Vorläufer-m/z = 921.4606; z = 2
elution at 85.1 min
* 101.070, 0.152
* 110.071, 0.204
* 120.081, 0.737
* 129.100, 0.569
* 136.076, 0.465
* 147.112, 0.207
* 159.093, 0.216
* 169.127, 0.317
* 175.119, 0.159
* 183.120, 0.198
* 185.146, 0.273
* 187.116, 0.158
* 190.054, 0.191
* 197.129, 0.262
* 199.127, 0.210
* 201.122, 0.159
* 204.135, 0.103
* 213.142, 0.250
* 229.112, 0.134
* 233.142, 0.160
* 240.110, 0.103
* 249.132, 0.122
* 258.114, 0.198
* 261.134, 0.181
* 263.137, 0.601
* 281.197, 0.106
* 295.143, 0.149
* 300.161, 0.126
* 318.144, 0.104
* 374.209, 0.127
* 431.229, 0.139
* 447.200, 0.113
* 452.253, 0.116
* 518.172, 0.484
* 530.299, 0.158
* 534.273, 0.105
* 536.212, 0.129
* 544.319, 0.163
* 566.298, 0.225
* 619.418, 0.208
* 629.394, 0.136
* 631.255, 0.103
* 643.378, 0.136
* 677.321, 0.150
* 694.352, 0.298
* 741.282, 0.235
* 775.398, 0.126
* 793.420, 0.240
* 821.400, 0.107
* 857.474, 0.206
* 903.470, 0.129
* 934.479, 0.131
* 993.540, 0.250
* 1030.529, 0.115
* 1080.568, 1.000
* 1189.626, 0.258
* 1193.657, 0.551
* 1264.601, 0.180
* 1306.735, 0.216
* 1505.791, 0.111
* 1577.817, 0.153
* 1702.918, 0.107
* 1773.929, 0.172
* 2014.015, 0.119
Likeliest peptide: EAGMM[Oxidation]LISSLVQNFTGK
Confidence: fair
Other contenders: EAGM[Oxidation]MLISSLVQNFTGK, speculative
Observed mass: 1840.907 Da
What each peak is (best match): 147.112 -> y1, 204.135 -> y2, 452.253 -> y4, 566.298 -> y5, 694.352 -> y6, 793.420 -> y7, 993.540 -> y9, 1080.568 -> y10, 1193.657 -> y11, 1306.735 -> y12, 677.321 -> y6-NH3, 518.172 -> b5-H2O, 631.255 -> b6-H2O, 374.209 -> M[Oxidation]LI internal, 101.070 -> Imm-Q, 120.081 -> Imm-F

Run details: The sample was digested using trypsin.